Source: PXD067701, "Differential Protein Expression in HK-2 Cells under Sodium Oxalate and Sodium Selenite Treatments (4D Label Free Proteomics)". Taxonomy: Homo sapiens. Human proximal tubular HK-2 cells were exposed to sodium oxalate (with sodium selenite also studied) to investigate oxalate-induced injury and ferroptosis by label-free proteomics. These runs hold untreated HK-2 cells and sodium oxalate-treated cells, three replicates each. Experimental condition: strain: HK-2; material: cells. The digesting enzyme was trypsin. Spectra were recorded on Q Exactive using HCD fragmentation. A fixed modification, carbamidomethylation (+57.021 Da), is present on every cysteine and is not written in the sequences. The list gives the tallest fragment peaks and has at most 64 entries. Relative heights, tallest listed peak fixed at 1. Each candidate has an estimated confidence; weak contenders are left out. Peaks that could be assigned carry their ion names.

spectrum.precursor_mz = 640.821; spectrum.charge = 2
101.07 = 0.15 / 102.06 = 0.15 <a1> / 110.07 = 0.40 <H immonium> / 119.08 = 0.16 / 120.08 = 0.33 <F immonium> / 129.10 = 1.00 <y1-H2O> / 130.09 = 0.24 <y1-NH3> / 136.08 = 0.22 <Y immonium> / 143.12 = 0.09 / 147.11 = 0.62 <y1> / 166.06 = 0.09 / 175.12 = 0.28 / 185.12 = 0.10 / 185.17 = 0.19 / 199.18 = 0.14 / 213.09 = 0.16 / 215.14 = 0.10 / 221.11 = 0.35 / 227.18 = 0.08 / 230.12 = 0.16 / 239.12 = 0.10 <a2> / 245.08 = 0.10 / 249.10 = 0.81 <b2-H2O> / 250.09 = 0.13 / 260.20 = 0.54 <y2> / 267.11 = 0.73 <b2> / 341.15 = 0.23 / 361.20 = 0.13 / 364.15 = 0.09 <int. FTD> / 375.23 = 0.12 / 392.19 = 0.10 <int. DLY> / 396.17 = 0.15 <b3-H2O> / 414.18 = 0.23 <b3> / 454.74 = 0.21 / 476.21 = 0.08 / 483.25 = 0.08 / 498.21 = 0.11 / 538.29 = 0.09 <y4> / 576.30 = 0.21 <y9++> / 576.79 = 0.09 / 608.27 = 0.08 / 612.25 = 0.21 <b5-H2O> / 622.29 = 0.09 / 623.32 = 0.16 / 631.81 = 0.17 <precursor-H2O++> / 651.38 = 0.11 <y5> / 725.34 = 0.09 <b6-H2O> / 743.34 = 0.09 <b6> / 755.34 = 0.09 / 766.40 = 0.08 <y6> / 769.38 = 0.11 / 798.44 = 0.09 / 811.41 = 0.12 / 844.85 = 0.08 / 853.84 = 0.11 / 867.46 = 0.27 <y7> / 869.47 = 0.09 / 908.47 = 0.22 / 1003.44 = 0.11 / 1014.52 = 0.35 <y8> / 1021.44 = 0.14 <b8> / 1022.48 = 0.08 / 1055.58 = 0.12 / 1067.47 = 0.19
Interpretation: EHFTDLYDIK, probability 99%
Mods: none
Monoisotopic mass: 1279.6085 Da
Matched intensity: 60%
Bonds covered: 8 of 9
Protein match: Clathrin heavy chain 1 (CLTC, Q00610)
Measured neutral mass: 1279.627 Da
Order not fixed by the main ion series: Y7-D8